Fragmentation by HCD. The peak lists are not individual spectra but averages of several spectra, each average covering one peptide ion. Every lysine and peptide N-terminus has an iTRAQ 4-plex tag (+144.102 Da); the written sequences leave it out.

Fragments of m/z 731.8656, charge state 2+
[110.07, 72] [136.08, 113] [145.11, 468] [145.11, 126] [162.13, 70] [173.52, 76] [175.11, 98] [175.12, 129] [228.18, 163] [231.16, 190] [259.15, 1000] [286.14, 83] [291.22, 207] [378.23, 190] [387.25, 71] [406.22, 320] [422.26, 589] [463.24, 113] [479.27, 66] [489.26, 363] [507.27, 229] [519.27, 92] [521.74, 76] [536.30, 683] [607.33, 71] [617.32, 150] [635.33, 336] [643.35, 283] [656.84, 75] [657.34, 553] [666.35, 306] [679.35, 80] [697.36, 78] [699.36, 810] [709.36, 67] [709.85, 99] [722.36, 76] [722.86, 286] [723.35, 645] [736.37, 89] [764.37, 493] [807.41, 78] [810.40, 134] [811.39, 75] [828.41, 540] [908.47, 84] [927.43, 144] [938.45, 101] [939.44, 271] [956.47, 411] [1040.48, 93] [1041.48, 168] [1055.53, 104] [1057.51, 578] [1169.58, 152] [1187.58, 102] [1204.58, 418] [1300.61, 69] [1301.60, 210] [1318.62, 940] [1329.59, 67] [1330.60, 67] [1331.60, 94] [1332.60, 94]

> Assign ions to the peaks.
422.26 [y2], 536.30 [y3], 699.36 [y4], 828.41 [y5], 956.47 [y6], 1057.51 [y7], 1204.58 [y8], 259.15 [b1], 406.22 [b2], 507.27 [b3], 635.33 [b4], 764.37 [b5], 927.43 [b6], 1041.48 [b7], 657.34 [b8^2], 519.27 [y3-NH3], 810.40 [y5-H2O], 938.45 [y6-H2O], 939.44 [y6-NH3], 1040.48 [y7-NH3], 489.26 [b3-H2O], 617.32 [b4-H2O], 231.16 [a1], 378.23 [a2], 479.27 [a3], 607.33 [a4], 736.37 [a5], 722.86 [precursor-H2O^2], 723.35 [precursor-NH3^2], 387.25 [internal NK], 679.35 [internal EYNK], 136.08 [immonium Y], 145.11 [intact tag], 811.39 [y5-H2O 13C]

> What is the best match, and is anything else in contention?
NFTQEYNKM
Est. probability: 0.99
Lower-ranked matches: none

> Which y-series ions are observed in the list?
y2, y3, y4, y5, y6, y7 and y8.

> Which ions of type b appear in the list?
b1, b2, b3, b4, b5, b6, b7 and b8.

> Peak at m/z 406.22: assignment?
The ion b2 gives the peak at m/z 406.22; it corresponds to the first 2 residues (NF), charge 1+.